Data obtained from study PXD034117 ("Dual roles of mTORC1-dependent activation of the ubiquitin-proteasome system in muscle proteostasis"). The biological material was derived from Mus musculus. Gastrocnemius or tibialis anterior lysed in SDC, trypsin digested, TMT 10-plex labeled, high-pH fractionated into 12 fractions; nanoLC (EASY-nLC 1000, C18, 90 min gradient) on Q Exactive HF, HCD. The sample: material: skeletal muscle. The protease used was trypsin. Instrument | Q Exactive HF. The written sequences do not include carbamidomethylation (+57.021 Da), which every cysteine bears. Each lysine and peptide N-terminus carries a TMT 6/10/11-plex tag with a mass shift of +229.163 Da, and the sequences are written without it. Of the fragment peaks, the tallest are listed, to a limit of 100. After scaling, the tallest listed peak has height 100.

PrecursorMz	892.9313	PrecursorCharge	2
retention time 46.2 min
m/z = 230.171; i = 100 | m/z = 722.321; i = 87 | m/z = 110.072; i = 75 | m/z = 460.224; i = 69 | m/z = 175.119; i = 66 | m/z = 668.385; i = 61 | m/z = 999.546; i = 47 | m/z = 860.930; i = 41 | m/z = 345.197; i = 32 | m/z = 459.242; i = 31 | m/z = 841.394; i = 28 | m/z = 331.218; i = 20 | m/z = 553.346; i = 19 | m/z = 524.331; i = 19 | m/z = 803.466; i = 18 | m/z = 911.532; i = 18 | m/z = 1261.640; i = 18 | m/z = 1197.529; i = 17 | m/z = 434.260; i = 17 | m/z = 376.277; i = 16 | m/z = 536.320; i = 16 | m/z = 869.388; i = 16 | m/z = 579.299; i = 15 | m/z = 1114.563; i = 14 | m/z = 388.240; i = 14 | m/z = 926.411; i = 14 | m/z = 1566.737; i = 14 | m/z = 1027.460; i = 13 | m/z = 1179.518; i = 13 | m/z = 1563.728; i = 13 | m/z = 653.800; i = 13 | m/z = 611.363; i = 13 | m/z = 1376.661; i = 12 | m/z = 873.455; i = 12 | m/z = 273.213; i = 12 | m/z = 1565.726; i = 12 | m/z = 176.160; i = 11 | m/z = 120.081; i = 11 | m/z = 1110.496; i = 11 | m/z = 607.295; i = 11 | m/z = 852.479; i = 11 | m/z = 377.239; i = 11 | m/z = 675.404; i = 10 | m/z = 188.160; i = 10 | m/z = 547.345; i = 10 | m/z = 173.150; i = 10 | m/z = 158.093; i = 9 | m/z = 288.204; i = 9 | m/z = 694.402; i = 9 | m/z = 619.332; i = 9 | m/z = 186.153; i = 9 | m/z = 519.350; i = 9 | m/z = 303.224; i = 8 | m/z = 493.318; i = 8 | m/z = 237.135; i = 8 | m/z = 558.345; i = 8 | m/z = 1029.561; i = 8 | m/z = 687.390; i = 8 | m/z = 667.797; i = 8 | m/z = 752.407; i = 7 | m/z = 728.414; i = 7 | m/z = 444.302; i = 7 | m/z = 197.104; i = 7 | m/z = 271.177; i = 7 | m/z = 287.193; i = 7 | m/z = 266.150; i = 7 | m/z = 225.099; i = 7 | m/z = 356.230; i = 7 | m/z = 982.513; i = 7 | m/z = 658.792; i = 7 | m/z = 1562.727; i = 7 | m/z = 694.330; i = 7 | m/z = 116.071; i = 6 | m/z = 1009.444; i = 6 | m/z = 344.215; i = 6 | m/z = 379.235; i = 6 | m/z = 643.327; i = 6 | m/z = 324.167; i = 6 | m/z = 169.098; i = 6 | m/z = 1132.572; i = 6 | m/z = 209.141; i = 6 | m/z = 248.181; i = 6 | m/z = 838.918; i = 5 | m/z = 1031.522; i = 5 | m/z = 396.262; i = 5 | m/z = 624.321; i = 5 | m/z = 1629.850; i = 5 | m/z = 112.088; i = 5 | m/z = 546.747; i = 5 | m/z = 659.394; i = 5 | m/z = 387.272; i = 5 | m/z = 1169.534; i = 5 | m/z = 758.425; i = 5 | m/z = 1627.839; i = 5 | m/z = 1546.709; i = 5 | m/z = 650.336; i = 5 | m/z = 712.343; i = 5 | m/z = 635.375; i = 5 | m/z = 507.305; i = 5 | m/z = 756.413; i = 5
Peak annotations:
* 175.119 = y1
* 288.204 = y2
* 387.272 = y3
* 524.331 = y4
* 611.363 = y5
* 345.197 = b1
* 460.224 = b2
* 607.295 = b3
* 722.321 = b4
* 869.388 = b5
* 926.411 = b6
* 1027.460 = b7
* 158.093 = y1-NH3
* 271.177 = y2-NH3
* 507.305 = y4-NH3
* 694.402 = y6-CH4SO
* 1114.563 = y10-CH4SO
* 1261.640 = y11-CH4SO
* 1376.661 = y12-CH4SO
* 1009.444 = b7-H2O
* 1110.496 = b8-CH4SO
* 1197.529 = b9-CH4SO
* 579.299 = a3
* 694.330 = a4
* 841.394 = a5
* 860.930 = p-CH4SO^2+
* 324.167 = int. SHV
* 110.072 = imm H
* 112.088 = imm R-NH3
* 120.081 = imm F
* 230.171 = whole tag
Putative peptide: DDFDFGTM[Oxidation]SHVIR
How sure: firm, 99%
PTMs: oxidation on M8
Monoisotopic mass: 1783.8402 Da
Bonds covered: 12 of 12
Taxon: Mus musculus
Precursor neutral mass: 1783.848 Da
Residues whose order the peaks leave open: none
Apparently also in the isolation window: NDPSLPEPACVK/2 at m/z 892.99, with y1 376.277, b2 459.242, y3 635.375, b4 643.327, b5 756.413, y5 803.466, b7 982.513, y7 1029.561